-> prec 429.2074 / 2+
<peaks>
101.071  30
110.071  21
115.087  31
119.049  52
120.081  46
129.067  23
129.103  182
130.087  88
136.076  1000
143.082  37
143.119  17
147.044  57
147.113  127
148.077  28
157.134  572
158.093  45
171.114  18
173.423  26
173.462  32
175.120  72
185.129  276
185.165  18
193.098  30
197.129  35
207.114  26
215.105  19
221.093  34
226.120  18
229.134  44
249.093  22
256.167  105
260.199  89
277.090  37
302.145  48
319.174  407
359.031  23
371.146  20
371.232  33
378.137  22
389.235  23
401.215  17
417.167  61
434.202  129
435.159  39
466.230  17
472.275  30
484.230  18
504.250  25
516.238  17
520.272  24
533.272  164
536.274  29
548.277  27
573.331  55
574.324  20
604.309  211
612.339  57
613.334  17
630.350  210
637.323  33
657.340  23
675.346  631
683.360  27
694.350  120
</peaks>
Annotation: 147.113: y_1, 260.199: y_2, 389.235: y_3, 536.274: y_4, 637.323: y_5, 694.350: y_6, 221.093: b_2, 129.103: y_1-18, 130.087: y_1-17, 371.232: y_3-18, 472.275: y_4-64, 630.350: y_6-64, 193.098: a_2, 435.159: int. GTM(ox)E, 136.076: Y immonium
What it could be:
1) YGTM(ox)ELK, 0.99
PTMs: oxidation on M4; Precursor mass error: +0.2 ppm; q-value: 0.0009; Protein match: Glutathione hydrolase proenzyme (ggt, D5REB7); Residues: 136-142; Taxon: Fusobacterium nucleatum; Precursor neutral mass: 856.400 Da

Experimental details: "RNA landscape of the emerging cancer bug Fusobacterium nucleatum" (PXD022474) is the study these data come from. Biological source: Fusobacterium nucleatum subsp. nucleatum ATCC 23726. Cleaved with trypsin. Peptides were fragmented with HCD and the spectra were recorded on Orbitrap Fusion.